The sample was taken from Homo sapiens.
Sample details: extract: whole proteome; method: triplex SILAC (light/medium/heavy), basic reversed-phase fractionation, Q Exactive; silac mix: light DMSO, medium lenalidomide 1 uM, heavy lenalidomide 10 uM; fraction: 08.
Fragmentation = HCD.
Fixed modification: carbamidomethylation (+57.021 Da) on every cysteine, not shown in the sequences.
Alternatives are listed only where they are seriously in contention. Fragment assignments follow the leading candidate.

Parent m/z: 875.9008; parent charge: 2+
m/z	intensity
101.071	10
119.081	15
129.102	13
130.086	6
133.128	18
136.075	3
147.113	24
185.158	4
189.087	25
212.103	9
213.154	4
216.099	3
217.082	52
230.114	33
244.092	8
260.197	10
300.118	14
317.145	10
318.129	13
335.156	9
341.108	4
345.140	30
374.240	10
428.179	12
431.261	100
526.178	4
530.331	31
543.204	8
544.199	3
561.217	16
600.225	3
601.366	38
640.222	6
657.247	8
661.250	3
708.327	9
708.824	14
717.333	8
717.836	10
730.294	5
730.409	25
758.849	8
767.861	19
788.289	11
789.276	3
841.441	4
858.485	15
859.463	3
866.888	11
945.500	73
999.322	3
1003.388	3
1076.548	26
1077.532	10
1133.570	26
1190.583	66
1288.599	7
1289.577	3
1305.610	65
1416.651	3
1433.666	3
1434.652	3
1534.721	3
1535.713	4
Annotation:
147.113	y1
260.197	y2
374.240	y3
431.261	y4
530.331	y5
601.366	y6
730.409	y7
945.500	y9
1076.548	y10
1133.570	y11
1190.583	y12
1305.610	y13
1433.666	y14
717.333	y14(2+)
1534.721	y15
767.861	y15(2+)
217.082	b2
318.129	b3
561.217	b5
129.102	y1-18
130.086	y1-17
841.441	y8-17
1416.651	y14-17
708.327	y14-18(2+)
708.824	y14-17(2+)
300.118	b3-18
428.179	b4-18
543.204	b5-18
600.225	b6-18
657.247	b7-18
788.289	b8-18
789.276	b8-17
1003.388	b10-18
189.087	a2
866.888	parent-18(2+)
212.103	int(TQ-18)
216.099	int(SQ)
230.114	int(TQ)
244.092	int(QN[+0.9840])
345.140	int(TQN[+0.9840])
101.071	imm(Q)
717.836	y14(2+) 13C
1535.713	y15 13C
Peptide: SETQN[+0.9840]GGMSQEAVGNIK
Estimated probability: 0.99
Elemental formula: C69H115N21O30S
Calculated mass: 1749.7839 Da
Precursor mass error: +1.8 ppm
Matched intensity: 86%
Bond coverage: 14 of 16
Protein: ATP-dependent RNA helicase DDX18 (DDX18, Q9NVP1)
Location: 66-82
Organism: Homo sapiens
Neutral mass: 1749.787 Da